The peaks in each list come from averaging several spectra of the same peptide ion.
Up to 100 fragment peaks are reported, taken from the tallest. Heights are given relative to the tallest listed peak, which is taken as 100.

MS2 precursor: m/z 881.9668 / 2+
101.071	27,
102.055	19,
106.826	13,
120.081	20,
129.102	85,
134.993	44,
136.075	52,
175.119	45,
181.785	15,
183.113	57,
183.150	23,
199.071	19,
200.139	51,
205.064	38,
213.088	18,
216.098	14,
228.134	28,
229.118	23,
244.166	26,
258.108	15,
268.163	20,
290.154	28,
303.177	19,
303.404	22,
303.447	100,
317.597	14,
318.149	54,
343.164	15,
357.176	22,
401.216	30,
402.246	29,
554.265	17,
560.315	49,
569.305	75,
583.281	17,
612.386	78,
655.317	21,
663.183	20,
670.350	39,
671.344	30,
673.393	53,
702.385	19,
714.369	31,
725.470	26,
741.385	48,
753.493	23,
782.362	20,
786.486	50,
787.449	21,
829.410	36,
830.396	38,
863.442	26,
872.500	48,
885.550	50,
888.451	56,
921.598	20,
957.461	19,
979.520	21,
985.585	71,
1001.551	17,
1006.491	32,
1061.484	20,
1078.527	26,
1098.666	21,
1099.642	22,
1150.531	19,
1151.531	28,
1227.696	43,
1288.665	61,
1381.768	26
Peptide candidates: {"M(+15.99)GLAM(+15.99)ELIM(+15.99)LPLVQR": "99%"}
Mods: oxidation on M1, oxidation on M5 and oxidation on M9
Molecular formula: C76H135N19O22S3
Monoisotopic mass: 1761.9191 Da
Backbone bonds with an ion: 11 of 14
Protein match: Probable phosphoribulokinase (prkB, P0AEX5)
Fragment assignments:
612.386 y5
985.585 y8
318.149 b3
872.500 y7
175.119 y1
1227.696 y10
205.064 b2
402.246 y3
290.154 a3
1151.531 b10
101.071 immonium Q
1381.768 y12-64
725.470 y6
1098.666 y9
921.598 y8-64
303.177 y2
102.055 immonium E

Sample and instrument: The specimen is from Escherichia coli. The spectra were recorded with HCD fragmentation.